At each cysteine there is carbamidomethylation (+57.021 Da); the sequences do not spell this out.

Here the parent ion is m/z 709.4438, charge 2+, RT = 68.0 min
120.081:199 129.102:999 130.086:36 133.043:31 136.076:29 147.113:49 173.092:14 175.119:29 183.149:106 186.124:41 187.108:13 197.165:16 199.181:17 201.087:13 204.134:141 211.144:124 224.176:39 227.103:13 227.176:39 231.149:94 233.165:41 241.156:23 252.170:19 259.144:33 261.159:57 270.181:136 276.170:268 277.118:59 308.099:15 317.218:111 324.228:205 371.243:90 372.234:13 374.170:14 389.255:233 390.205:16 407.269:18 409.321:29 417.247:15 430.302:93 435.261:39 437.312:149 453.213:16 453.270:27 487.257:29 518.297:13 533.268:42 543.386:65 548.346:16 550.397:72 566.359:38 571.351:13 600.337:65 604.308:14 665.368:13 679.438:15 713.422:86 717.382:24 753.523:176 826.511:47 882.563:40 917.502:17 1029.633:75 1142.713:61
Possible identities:
1. FKIFEPILLLGK 99%
Mods: none | Formula: C72H116N14O15 | Monoisotopic mass: 1416.8745 Da | Error: -1.0 ppm | Share of listed intensity explained: 70% | Backbone bonds with an ion: 9 of 11 | Precursor neutral mass: 1416.873 Da
Peak assignments:
imm(F)	120.08
y1-18	129.10
y1-17	130.09
y1	147.11
y2-18	186.12
y2-17	187.11
y2	204.13
b2-17	259.14
b2	276.17
y3	317.22
int PIL	324.23
b3-18	371.24
int FEP	374.17
b3	389.26
int IFE	390.21
y4	430.30
int PILL	437.31
int EPIL	453.27
int IFEP	487.26
int KIFE	518.30
y5	543.39
int PILLL	550.40
b5	665.37
y7	753.52
y8	882.56
y9	1029.63
y10	1142.71
Apparently also in the isolation window: HLSDPFGNNLLTVIAGTAER, charge 3, m/z 709.04; its peaks: y1 175.12, b4 453.21, y5 533.27, y6 604.31, y9 917.50

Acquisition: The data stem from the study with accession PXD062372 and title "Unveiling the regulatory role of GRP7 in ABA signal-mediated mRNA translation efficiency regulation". Organism(s): Arabidopsis thaliana. Recorded for this sample: material: seedlings, 3 days old; strain: Col-0; genotype: pACTIN2::FLAG-eL18y transgenic; extract: anti-FLAG immunoprecipitate; method: in-gel digest, nanoLC-MS/MS Q Exactive. Proteins were digested with trypsin. Method used for fragmentation: HCD.